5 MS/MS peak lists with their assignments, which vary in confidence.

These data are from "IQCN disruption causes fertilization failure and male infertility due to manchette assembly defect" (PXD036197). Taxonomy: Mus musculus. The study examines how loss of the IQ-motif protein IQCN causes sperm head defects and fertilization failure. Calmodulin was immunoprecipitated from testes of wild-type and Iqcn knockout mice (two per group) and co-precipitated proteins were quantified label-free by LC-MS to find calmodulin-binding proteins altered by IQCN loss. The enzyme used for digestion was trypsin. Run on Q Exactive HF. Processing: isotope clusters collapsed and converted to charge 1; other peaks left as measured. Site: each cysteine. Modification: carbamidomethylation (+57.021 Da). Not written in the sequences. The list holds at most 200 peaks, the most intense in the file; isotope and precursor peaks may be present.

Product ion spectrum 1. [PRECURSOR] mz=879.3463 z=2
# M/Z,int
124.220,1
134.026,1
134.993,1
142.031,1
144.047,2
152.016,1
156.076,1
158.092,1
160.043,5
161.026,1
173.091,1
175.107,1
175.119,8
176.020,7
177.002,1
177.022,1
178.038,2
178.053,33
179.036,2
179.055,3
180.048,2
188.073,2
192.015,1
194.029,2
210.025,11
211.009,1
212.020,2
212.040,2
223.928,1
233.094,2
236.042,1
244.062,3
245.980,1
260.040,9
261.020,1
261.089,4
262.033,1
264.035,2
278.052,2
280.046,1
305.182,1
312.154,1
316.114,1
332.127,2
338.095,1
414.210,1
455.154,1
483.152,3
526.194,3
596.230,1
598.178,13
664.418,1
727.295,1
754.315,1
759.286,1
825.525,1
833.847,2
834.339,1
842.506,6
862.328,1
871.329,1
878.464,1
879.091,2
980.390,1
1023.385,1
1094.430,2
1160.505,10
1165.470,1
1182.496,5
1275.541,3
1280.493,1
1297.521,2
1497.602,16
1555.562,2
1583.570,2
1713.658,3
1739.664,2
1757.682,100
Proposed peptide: MEAEDAATYYCQQR, carrying a sodium ion in place of a proton (+21.982 Da) at an undetermined site
Chance of being right: 0.40
Other possibilities: other (confidence 0.60)
Precursor neutral mass: 1756.678 Da
Fragment ions: y1-NH3 at 158.092, y1 at 175.119, a2 at 233.094, b2 at 261.089, b3 at 332.127, int(AE(+21.98)D) at 338.095, y3-NH3 at 414.210, a4 at 455.154, b4 at 483.152, b5 at 598.178, y9 at 1160.505, y10 at 1275.541, y12 at 1497.602, b13 at 1583.570, parent at 1757.682

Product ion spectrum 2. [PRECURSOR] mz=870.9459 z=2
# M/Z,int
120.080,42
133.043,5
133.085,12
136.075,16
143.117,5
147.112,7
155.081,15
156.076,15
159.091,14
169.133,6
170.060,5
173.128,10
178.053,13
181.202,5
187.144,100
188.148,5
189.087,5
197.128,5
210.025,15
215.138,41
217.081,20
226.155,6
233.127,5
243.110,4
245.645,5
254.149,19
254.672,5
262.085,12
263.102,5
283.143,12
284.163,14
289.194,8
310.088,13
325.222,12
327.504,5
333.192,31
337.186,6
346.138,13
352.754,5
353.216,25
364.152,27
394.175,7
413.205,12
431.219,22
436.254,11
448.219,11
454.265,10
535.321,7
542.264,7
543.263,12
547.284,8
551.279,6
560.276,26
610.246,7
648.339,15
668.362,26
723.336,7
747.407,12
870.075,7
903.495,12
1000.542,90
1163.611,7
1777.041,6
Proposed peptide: TITDFYPGVVTVDWK
Chance of being right: 0.99
Precursor neutral mass: 1739.877 Da | Specificity: one end was not made by the enzyme
Fragment ions: imm(F) at 120.080, imm(Y) at 136.075, y1 at 147.112, int(PG) at 155.081, imm(W) at 159.091, a2 at 187.144, a2 M+1 at 188.148, int(TD-CO) at 189.087, b2-H2O at 197.128, b2 at 215.138, int(TD) at 217.081, int(PGV) at 254.149, int(DF) at 263.102, y2 at 333.192, int(TDF-H2O) at 346.138, int(PGVV) at 353.216, int(TDF) at 364.152, b4-H2O at 413.205, b4 at 431.219, y3 at 448.219, int(PGVVT) at 454.265, y4 at 547.284, b5-H2O at 560.276, y5 at 648.339, b6-H2O at 723.336, y6 at 747.407, y8 at 903.495, y9 at 1000.542, y10 at 1163.611

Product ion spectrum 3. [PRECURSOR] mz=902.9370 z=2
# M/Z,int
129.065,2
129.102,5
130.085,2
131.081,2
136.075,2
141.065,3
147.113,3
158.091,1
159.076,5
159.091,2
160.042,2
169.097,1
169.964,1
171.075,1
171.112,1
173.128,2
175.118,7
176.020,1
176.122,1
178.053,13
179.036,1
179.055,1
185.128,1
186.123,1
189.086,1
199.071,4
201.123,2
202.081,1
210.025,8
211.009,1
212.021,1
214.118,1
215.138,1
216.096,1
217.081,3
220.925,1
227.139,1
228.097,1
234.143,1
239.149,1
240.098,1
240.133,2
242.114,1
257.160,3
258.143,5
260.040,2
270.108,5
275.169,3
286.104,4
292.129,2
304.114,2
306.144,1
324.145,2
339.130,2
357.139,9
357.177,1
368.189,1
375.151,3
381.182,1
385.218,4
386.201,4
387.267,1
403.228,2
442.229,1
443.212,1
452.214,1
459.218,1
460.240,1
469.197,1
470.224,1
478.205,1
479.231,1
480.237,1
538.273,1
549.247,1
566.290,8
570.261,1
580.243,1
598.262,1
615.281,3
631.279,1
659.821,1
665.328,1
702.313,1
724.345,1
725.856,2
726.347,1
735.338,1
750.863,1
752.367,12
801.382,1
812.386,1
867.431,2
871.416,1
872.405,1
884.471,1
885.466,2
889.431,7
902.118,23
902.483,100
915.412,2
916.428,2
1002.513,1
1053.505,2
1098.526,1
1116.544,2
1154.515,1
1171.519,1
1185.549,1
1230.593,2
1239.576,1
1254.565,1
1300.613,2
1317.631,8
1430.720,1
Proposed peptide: ASQ(+0.98)SISNNLHWYQQK
Chance of being right: 0.99
Precursor neutral mass: 1803.859 Da
Fragment ions: y1-H2O at 129.102, y1-NH3 at 130.085, a2 at 131.081, imm(Y) at 136.075, b2-H2O at 141.065, y1 at 147.113, b2 at 159.076, imm(W) at 159.091, int(SI-CO) at 173.128, int(SQ(+0.98)-CO) at 189.086, int(SQ(+0.98)-H2O) at 199.071, int(SI) at 201.123, int(SN) at 202.081, int(SQ(+0.98)) at 217.081, y2-H2O at 257.160, y2-NH3 at 258.143, b3-H2O at 270.108, y2 at 275.169, int(SQ(+0.98)S-H2O) at 286.104, int(YQ) at 292.129, int(SQ(+0.98)S) at 304.114, int(HW) at 324.145, b4-H2O at 357.139, b4 at 375.151, y3-H2O at 385.218, y3-NH3 at 386.201, y3 at 403.228, b5-H2O at 470.224, int(WYQ) at 478.205, y4 at 566.290, y5-NH3 at 735.338, y12-NH3^2 at 750.863, y5 at 752.367, y14^2 at 867.431, y6-NH3 at 872.405, y6 at 889.431, b9 at 916.428, y7 at 1002.513, b10 at 1053.505, y8 at 1116.544, y9 at 1230.593, b11 at 1239.576, y10-NH3 at 1300.613, y10 at 1317.631, y11 at 1430.720

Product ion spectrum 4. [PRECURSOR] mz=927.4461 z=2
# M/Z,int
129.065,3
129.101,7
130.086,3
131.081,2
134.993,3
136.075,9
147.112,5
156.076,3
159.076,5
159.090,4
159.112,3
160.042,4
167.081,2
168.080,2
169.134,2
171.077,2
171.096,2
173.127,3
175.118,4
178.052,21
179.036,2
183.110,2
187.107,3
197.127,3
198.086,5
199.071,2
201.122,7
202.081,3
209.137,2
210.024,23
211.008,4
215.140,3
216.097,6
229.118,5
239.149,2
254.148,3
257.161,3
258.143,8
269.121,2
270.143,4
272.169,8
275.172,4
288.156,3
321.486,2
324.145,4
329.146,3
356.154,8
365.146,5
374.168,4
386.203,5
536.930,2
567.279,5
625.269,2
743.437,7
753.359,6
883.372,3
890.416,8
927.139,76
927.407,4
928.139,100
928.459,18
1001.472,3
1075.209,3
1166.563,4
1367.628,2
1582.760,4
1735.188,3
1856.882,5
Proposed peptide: ASQSISNYLHWYQ(+0.98)QK
Chance of being right: 0.98
Precursor neutral mass: 1852.878 Da
Fragment ions: y1-H2O at 129.101, y1-NH3 at 130.086, a2 at 131.081, imm(Y) at 136.075, y1 at 147.112, b2 at 159.076, imm(W) at 159.090, y2-H2O at 257.161, y2-NH3 at 258.143, b3-H2O at 269.121, int(SIS-H2O) at 270.143, y2 at 275.172, int(SIS) at 288.156, b4-H2O at 356.154, int(SNY) at 365.146, b4 at 374.168, y3-H2O at 386.203, y4 at 567.279, y5 at 753.359, y6 at 890.416, y8 at 1166.563, y10 at 1367.628

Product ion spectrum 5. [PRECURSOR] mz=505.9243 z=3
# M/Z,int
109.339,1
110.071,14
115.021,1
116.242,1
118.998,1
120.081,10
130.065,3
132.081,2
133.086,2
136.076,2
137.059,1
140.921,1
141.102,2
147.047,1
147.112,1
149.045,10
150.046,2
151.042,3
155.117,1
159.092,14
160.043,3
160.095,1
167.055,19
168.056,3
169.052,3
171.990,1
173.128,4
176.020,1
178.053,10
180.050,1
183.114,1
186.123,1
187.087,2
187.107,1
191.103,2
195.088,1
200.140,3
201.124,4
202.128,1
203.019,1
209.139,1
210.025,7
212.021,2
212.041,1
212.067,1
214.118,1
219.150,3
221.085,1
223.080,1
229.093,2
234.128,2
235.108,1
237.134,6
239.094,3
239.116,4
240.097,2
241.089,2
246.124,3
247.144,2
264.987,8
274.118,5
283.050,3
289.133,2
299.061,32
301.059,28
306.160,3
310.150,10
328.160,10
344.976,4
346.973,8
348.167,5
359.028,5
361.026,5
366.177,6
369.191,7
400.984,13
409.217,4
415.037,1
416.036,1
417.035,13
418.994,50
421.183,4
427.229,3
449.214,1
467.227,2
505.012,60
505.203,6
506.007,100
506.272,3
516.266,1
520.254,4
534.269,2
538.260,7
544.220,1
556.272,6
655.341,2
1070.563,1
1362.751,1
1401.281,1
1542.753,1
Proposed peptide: ISWFVNNVEVHTA
Chance of being right: 0.99
Precursor neutral mass: 1514.751 Da | Specificity: one end was not made by the enzyme
Fragment ions: imm(H) at 110.071, imm(F) at 120.081, imm(W) at 159.092, imm(W) M+1 at 160.095, a2 at 173.128, b2-H2O at 183.114, y2 at 191.103, b2 at 201.124, b2 M+1 at 202.128, y4^2 at 214.118, y3-H2O at 310.150, y3 at 328.160, int(EVH-H2O) at 348.167, int(EVH) at 366.177, b3-H2O at 369.191, y4-H2O at 409.217, int(SWF) at 421.183, y4 at 427.229, int(EVHT) at 467.227, a4 at 506.272, int(SWFV) at 520.254, b4 at 534.269, y5-H2O at 538.260, y5 at 556.272, y6 at 655.341